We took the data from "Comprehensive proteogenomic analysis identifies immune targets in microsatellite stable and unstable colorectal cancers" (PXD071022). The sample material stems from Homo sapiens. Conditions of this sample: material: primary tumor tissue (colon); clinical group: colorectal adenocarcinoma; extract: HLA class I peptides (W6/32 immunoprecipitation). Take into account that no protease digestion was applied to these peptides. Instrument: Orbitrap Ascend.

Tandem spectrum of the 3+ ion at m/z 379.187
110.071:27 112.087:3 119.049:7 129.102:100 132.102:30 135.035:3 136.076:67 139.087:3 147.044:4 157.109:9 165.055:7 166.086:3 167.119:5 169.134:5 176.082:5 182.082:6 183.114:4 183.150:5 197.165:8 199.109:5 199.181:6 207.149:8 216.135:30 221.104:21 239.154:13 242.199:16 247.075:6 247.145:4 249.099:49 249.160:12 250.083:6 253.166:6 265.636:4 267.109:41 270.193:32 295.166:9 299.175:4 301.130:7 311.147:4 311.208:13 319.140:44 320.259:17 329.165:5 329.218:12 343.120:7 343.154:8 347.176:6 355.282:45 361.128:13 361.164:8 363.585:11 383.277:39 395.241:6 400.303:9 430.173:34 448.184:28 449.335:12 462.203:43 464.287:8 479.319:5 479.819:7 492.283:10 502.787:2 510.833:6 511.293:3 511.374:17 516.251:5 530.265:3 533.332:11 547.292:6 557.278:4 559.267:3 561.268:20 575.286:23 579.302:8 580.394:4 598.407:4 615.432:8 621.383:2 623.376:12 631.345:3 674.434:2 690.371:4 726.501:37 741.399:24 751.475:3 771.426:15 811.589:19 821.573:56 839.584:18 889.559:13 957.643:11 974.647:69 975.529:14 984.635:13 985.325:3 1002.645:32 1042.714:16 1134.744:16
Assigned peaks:
- 182.082: y1+ +Y
- 319.140: y2+ +H
- 448.184: y3+ +E
- 561.268: y4+ +I
- 216.135: b2+ +SK
- 347.176: b3+ +M
- 462.203: b4+ +D
- 575.286: b5+ +L
- 301.130: y2-H2O+
- 430.173: y3-H2O+
- 516.251: y8-NH3++
- 199.109: b2-NH3+
- 329.165: b3-H2O+
- 557.278: b5-H2O+
- 547.292: a5+
- 110.071: imm. H
- 136.076: imm. Y
Best match: SKMDLIEHY
Match confidence: near certain
Modified residues: none
Formula: C50H78N12O16S
Intensity explained: 24%
Backbone bonds with an ion: 7 of 8
Protein's organism: Homo sapiens
Neutral mass: 1134.539 Da
Residues whose order the peaks leave open: S1-K2
Looks chimeric with: RLLKSKLYL/3 at m/z 378.59, with y1+ 132.102, b2+ 270.193, y2+ 295.166, b3+ 383.277, b4+ 511.374, b5+ 598.407, y5+ 623.376, b6+ 726.501, y6+ 751.475, b7+ 839.584, b8+ 1002.645